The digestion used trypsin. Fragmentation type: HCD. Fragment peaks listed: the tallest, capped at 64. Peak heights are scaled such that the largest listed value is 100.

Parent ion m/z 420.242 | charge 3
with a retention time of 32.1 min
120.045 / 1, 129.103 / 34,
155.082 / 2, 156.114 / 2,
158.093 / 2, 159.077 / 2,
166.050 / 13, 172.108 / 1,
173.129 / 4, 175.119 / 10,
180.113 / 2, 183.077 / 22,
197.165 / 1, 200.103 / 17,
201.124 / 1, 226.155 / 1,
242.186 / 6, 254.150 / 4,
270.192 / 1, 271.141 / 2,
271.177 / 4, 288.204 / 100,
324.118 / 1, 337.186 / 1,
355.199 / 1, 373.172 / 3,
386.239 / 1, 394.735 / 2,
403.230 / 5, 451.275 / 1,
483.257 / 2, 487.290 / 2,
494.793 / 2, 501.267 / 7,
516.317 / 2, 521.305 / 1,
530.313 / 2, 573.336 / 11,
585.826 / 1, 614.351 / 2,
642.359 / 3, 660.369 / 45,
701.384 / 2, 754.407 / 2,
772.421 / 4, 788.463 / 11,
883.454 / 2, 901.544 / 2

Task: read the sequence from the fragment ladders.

The precursor at m/z 420.242, charge 3+, has a neutral mass of 1257.704 Da.

y-ion ladder, read starting at the C-terminus, from H2O plus a proton (19.018):
y1 175.119: +156.101 = R
y2 288.204: +113.085 = L/I
y3 403.230: +115.026 = D
y4 516.317: +113.087 = L/I
y5 573.336: +57.019 = G
y6 660.369: +87.033 = S
y7 788.463: +128.094 = K
y8 901.544: +113.081 = L/I
Step from the last y ion to MH+: 357.17 = a gap, left open

With a proton (1.007) as the starting point, the b ladder from the N-terminus reads:
b2 200.103: +199.096 = a gap that fits A + Q (order open)
b3 271.141: +71.038 = A

The complement of y 901.544 lies 87.03 from b 271.141: S

Result: [199.096]ASLKSGLDLR, incomplete where a mass is shown. L is written for L/I.

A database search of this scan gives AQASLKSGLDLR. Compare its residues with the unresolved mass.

199.096 = AQ (calculated 199.096)
Its calculated mass is 1257.704 Da, and the precursor gives 1257.704.

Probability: 99%
Fragment annotation:
  158.09 y1-NH3
  159.08 int(AS)
  172.11 a2
  173.13 int(SL-CO)
  175.12 y1
  183.08 b2-NH3
  200.10 b2
  201.12 int(SL)
  242.19 int(LK)
  270.19 y2-H2O
  271.14 b3
  271.18 y2-NH3
  288.20 y2
  373.17 int(SGLD)
  386.24 int(LKSG)
  394.74 y7^2+
  403.23 y3
  451.28 y8^2+
  494.79 y9^2+
  516.32 y4
  521.31 y10-H2O^2+
  530.31 y10^2+
  573.34 y5
  585.83 y11-NH3^2+
  642.36 y6-H2O
  660.37 y6
  788.46 y7
  901.54 y8